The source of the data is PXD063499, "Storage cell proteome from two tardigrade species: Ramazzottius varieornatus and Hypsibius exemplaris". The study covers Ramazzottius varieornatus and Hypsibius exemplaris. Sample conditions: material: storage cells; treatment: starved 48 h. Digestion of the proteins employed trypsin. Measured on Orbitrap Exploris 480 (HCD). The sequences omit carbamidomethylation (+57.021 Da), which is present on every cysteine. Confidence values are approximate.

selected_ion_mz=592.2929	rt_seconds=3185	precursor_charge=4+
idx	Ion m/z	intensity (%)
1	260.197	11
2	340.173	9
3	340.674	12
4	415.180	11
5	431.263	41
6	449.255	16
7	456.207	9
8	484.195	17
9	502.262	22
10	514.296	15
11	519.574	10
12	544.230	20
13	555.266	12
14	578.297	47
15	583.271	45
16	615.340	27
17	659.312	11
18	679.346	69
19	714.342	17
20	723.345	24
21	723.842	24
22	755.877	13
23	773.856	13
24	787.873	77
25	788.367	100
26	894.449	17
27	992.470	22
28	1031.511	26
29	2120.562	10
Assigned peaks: 260.20 = y2 +IK, 431.26 = y4 +GN, 578.30 = y5 +M(+15.99), 679.35 = y6 +T, 340.17 = y6(2+), 484.20 = b4, 583.27 = b5 +V, 894.45 = b8 +PTL, 1031.51 = b9 +H, 723.35 = b13(2+), 787.87 = b14(2+) +E, 514.30 = y5-CH4SO, 659.31 = y12-H2O(2+), 714.34 = b13-H2O(2+), 415.18 = internal PTSE, 723.84 = b13(2+) 13C
Candidate: M(+15.99)AQHVPTLHPTSEELTM(+15.99)GNIK, 99%
Elemental formula: C100H164N28O34S2 | Bond coverage: 10 of 20 | Protein match: small monomeric GTPase (RvY_08820-1, A0A1D1V9T6) | Organism: Ramazzottius varieornatus | Neutral mass: 2365.142 Da | Order taken from the database: M1-H4, P6-L8, P10-E13, G18-N19, I20-K21